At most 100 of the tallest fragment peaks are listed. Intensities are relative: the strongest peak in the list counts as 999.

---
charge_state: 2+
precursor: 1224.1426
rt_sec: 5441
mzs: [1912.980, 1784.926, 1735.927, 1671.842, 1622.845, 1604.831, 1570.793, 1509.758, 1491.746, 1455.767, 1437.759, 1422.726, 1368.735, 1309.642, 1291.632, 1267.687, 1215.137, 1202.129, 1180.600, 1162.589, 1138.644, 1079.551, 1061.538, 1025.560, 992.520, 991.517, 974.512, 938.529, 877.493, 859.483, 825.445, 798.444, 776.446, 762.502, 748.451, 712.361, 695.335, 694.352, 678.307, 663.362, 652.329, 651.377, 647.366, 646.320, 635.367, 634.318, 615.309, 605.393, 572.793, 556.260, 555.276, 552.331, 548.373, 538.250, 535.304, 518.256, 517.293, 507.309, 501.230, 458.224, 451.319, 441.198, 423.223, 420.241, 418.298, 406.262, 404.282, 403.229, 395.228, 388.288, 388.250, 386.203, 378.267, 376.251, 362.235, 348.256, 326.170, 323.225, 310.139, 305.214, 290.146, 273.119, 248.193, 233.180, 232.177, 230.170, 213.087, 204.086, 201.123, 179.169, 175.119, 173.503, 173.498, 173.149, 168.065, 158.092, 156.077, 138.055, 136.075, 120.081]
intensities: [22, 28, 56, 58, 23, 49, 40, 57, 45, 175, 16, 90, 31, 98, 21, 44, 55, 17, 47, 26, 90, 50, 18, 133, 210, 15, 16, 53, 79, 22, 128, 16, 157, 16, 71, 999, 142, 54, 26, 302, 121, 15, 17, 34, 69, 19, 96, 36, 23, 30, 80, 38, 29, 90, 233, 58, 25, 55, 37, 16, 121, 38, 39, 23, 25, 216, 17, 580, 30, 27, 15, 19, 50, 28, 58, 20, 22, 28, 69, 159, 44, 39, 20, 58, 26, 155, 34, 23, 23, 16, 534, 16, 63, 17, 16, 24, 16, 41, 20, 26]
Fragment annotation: 175.12 y1 +R, 290.15 y2 +D, 403.23 y3 +I, 518.26 y4 +D, 615.31 y5 +P, 712.36 y6 +P, 825.45 y7 +L, 938.53 y8 +L, 1025.56 y9 +S, 1138.64 y10 +I, 1267.69 y11 +E, 1368.74 y12 +T, 1455.77 y13 +S, 1570.79 y14 +D, 1671.84 y15 +T, 1784.93 y16 +L, 1912.98 y17 +Q, 406.26 b1 +[TMTpro]-T, 535.30 b2 +E, 663.36 b3 +Q, 776.45 b4 +L, 877.49 b5 +T, 992.52 b6 +D, 1079.55 b7 +S, 1180.60 b8 +T, 1309.64 b9 +E, 1422.73 b10 +I, 1509.76 b11 +S, 1622.85 b12 +L, 1735.93 b13 +L, 158.09 y1-NH3, 273.12 y2-NH3, 386.20 y3-NH3, 501.23 y4-NH3, 694.35 y6-H2O, 695.34 y6-NH3, 1437.76 y13-H2O, 517.29 b2-H2O, 859.48 b5-H2O, 974.51 b6-H2O, 1061.54 b7-H2O, 1162.59 b8-H2O, 1291.63 b9-H2O, 1491.75 b11-H2O, 1604.83 b12-H2O, 378.27 a1, 507.31 a2, 635.37 a3, 748.45 a4, 1215.14 p-H2O 2+, 201.12 IS internal, 213.09 PD internal, 310.14 PPD internal, 326.17 PDI internal, 423.22 LPPD internal, 441.20 PDID internal, 458.22 QLTD internal, 538.25 PPDID internal, 305.21 tag ion
Proposed peptide: [TMTpro]-TEQLTDSTEISLLPPDIDR
Confidence in the match: almost certain, 99%
Mods: a TMTpro tag on the N-terminus; Monoisotopic mass: 2446.2764 Da; Precursor mass error: -2.3 ppm; Matched intensity: 81%; Bond coverage: 18 of 18; From protein: Glycerol-3-phosphate dehydrogenase, mitochondrial (Gpd2, P35571); Location: 609-627; Protein's organism: Rattus norvegicus; Observed mass: 2446.271 Da

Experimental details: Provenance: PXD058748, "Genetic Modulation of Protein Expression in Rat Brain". The sample comes from Rattus norvegicus. Experimental condition: material: whole brain. Cleavage enzyme: trypsin. Peptides were fragmented with HCD and the spectra were recorded on Orbitrap Fusion.